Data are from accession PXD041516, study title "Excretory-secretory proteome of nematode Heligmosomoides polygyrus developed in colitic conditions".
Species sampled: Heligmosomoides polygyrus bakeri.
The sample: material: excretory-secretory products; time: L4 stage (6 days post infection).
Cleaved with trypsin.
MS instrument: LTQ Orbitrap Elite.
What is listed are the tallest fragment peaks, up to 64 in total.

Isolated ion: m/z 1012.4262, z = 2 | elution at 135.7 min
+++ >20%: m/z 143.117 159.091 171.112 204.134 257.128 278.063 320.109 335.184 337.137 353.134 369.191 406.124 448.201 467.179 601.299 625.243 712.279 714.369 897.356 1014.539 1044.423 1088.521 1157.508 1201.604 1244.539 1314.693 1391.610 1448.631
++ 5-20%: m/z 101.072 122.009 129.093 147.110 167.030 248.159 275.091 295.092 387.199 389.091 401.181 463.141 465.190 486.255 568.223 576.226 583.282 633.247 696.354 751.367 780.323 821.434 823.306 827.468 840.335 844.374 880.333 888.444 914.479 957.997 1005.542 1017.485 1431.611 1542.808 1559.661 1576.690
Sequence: GLC(+45.99)QQGFSLFGQSGTNC(+45.99)GK
Reliability: 0.99
Modifications: methylthio (MMTS) blocking on C3 and methylthio (MMTS) blocking on C17 | Molecular formula: C83H130N24O27S4 | Monoisotopic mass: 2022.8420 Da | Error: -2.1 ppm | Matched intensity: 55% | Backbone bonds with an ion: 17 of 18 | Species: Heligmosomoides polygyrus | Neutral mass: 2022.838 Da
Labelled peaks: {"imm Q": 101.072, "a2": 143.117, "y1": 147.110, "b2": 171.112, "y2": 204.134, "internal-C(+45.99)Q": 278.063, "b3": 320.109, "y3": 353.134, "internal-C(+45.99)QQ": 406.124, "internal-C(+45.99)QQG": 463.141, "y4": 467.179, "y5": 568.223, "b5": 576.226, "y6": 625.243, "b6": 633.247, "y7": 712.279, "b7": 780.323, "y8-NH3": 823.306, "y8": 840.335, "y9-NH3": 880.333, "y9": 897.356, "y10": 1044.423, "y11": 1157.508, "y12": 1244.539, "y13": 1391.610, "y14-NH3": 1431.611, "y14": 1448.631, "y15-NH3": 1559.661, "y15": 1576.690}